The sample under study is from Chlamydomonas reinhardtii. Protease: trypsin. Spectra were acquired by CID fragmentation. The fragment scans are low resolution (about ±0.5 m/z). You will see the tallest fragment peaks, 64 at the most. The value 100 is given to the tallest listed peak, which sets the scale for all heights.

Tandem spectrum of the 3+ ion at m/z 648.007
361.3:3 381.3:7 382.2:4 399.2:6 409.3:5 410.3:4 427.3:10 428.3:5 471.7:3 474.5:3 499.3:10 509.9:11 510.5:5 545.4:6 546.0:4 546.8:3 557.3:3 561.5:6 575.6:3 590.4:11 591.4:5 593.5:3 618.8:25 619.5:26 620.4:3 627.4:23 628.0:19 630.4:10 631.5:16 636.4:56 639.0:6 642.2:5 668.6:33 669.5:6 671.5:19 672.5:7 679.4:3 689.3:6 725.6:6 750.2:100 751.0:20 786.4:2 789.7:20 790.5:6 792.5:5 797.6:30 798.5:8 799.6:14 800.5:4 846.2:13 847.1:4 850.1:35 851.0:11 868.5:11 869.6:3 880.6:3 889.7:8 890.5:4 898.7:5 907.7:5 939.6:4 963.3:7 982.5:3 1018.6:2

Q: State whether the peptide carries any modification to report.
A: The answer is no.

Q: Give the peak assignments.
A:
mz,ion
671.5,y6
786.4,y7
545.4,y9++
618.8,y10++
668.6,y11++
750.2,y12++
799.6,y13++
850.1,y14++
907.7,y15++
636.4,b10++
590.4,b5-NH3
689.3,b6-NH3
627.4,b10-H2O++
789.7,b13-H2O++
846.2,b14-H2O++
889.7,b15-H2O++
427.3,b4-NH3 or b7++
591.4,b5-NH3 13C
672.5,y6 13C

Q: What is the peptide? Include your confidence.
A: QDTVYVFFRDPVQISK (0.99)

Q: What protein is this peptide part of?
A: NSG1 protein (NSG1, Q65Z22), residues 165 to 180; number of other genes with the same peptide: 1.

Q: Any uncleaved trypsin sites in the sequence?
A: The chain stayed uncut after R9, which makes 1.